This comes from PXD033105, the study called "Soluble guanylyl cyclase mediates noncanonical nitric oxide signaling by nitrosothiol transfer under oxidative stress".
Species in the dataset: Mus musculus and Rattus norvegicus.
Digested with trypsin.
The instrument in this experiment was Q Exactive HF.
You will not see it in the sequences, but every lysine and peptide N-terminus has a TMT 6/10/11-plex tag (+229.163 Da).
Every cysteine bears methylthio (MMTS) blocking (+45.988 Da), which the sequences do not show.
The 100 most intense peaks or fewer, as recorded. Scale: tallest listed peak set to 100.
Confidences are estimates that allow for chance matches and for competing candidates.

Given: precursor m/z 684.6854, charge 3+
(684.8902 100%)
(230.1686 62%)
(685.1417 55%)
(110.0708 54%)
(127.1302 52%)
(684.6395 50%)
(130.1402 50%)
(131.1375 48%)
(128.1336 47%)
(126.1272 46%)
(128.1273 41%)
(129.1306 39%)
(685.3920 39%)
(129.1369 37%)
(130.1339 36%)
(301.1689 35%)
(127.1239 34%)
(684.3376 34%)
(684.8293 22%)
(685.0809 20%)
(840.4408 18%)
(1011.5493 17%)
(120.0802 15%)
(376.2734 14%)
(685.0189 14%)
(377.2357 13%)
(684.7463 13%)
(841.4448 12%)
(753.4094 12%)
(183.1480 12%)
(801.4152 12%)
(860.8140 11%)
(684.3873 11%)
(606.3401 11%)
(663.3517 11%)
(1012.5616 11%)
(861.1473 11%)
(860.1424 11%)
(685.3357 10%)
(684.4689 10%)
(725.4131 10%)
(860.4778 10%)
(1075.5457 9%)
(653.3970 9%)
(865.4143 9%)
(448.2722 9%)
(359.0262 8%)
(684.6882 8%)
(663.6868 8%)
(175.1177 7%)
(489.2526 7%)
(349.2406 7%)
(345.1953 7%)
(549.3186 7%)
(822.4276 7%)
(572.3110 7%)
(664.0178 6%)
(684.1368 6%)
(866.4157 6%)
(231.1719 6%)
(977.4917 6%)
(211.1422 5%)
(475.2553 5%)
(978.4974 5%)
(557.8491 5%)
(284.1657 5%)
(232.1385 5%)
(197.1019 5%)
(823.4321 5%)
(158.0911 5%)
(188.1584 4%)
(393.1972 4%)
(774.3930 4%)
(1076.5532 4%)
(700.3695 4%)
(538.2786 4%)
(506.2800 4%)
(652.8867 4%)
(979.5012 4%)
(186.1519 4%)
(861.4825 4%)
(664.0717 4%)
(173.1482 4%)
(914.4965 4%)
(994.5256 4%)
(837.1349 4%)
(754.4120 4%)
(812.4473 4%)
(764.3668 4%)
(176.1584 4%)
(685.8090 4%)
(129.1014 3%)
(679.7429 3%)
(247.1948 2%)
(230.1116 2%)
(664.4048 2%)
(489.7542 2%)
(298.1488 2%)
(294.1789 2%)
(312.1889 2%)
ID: FATGFSHPLTQSAVM(ox)GR [0.99]
Formula: C88[13C]4H143N24[15N]O26S | Mass error: -5.7 ppm | Intensity explained: 59% | Bonds covered: 11 of 16 | Neutral mass: 2051.034 Da | Stretches of unproven order: P8-L9, Q11-M15
Labelled peaks: 230.1686 cleaved tag, 110.0708 imm. H, 127.1302 reporter, 130.1402 reporter, 131.1375 reporter, 128.1336 reporter, 126.1272 reporter, 128.1273 reporter, 129.1306 reporter, 129.1369 reporter, 130.1339 reporter, 127.1239 reporter, 840.4408 b6, 1011.5493 y10-64, 120.0802 imm. F, 377.2357 b1, 841.4448 b6 13C, 753.4094 b5, 801.4152 y8-64, 606.3401 b4, 663.3517 precursor-64(3+), 1012.5616 y10-64 13C, 725.4131 a5, 1075.5457 y10, 865.4143 y8, 448.2722 b2, 684.6882 precursor(3+), 663.6868 precursor-64(3+) 13C, 175.1177 y1, 489.2526 b7(2+), 349.2406 a1, 549.3186 b3, 822.4276 b6-18, 572.3110 y6-64, 664.0178 precursor-64(3+) 13C2, 866.4157 y8 13C, 231.1719 cleaved tag 13C, 977.4917 b7, 978.4974 b7 13C, 232.1385 y2, 823.4321 b6-18 13C, 158.0911 y1-17, 1076.5532 y10 13C, 700.3695 y7-64, 538.2786 y10(2+), 506.2800 y10-64(2+), 979.5012 b7 13C2, 914.4965 y9-64, 754.4120 b5 13C, 812.4473 a6, 764.3668 y7, 230.1116 internal ATG, 489.7542 b7(2+) 13C, 294.1789 internal PLT-18, 312.1889 internal PLT